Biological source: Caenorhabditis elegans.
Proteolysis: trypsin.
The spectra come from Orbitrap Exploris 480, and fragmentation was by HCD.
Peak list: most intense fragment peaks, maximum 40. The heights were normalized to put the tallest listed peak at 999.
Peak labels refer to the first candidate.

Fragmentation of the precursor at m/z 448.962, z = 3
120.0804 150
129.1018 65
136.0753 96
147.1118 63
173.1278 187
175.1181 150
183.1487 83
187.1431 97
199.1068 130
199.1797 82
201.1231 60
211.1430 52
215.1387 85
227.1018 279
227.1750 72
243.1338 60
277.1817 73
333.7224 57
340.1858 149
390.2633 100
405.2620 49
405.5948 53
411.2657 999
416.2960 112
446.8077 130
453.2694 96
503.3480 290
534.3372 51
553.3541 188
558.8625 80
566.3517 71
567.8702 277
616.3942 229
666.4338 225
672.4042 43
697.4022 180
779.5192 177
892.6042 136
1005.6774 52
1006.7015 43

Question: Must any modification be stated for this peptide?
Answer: No, there is none to report.

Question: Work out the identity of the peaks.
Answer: 175.1181 = y1 +R, 416.2960 = y3 +LK, 553.3541 = y4 +H, 277.1817 = y4^2, 666.4338 = y5 +L, 333.7224 = y5^2, 779.5192 = y6 +I, 390.2633 = y6^2, 892.6042 = y7 +L, 446.8077 = y7^2, 503.3480 = y8^2 +I, 567.8702 = y9^2 +E, 616.3942 = y10^2 +P, 411.2657 = y10^3, 211.1430 = b2 +LP, 340.1858 = b3 +E, 453.2694 = b4 +I, 566.3517 = b5 +L, 558.8625 = y9-H2O^2, 183.1487 = a2, 199.1068 = int(PE-CO), 199.1797 = int(IL-CO), 215.1387 = int(EI-CO), 227.1018 = int(PE), 227.1750 = int(IL), 243.1338 = int(EI)

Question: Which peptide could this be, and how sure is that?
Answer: LPEILILHLKR
Estimated probability: 0.99